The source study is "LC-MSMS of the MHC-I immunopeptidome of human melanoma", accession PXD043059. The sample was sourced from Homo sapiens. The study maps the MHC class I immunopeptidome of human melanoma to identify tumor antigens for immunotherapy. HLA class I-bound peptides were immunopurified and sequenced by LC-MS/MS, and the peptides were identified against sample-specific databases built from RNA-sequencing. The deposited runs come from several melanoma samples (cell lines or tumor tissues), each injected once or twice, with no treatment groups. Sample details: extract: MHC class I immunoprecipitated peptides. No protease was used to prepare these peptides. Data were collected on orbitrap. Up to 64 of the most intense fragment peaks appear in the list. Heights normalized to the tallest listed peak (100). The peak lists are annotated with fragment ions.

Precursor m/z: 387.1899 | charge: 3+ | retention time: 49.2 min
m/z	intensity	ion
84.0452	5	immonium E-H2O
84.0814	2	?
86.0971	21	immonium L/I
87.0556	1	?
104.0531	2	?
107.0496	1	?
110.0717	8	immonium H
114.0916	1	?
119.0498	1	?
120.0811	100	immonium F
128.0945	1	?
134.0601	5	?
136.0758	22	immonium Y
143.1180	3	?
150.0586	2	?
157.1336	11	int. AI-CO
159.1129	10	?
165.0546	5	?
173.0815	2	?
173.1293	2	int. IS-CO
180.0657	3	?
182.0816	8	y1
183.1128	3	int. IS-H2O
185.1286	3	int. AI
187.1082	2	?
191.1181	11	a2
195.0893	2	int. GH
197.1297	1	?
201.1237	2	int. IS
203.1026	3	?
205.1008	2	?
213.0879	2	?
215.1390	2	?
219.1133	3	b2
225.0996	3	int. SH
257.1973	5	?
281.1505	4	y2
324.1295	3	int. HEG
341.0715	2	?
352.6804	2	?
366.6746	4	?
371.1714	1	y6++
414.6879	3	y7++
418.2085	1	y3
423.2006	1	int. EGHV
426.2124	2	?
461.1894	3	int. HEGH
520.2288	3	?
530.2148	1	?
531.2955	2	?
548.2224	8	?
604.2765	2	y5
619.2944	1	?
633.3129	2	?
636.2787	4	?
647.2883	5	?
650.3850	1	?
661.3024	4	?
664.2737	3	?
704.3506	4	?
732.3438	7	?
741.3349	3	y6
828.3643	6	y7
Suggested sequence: FAISHEGHVY
Estimated probability: 99%
Mods: none; Chemical formula: C54H74N14O15; Precursor error: +1.8 ppm; Bonds covered: 7 of 9; Protein's organism: Homo sapiens; Residues the ladder does not order: F1-A2, E6-G7